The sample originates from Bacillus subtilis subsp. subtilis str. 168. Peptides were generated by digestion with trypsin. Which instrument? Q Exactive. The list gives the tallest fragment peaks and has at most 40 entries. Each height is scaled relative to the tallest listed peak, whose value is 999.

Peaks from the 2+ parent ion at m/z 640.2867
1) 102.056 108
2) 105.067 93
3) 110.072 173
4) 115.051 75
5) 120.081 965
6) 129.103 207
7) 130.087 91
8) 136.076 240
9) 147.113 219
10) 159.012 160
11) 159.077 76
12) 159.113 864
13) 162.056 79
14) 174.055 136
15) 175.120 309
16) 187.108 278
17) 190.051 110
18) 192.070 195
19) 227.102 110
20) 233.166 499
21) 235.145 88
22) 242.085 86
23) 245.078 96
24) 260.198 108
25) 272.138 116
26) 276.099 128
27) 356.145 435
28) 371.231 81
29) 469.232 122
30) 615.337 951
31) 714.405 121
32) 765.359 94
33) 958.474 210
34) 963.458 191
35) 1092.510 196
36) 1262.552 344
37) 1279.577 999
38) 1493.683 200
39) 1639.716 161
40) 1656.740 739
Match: RDNEGNGTFNR
Certainty: 0.30
Annotated peaks: parent at 1279.577, imm. F at 120.081, y1 at 175.120, b2 at 272.138, imm. E at 102.056, y7 at 765.359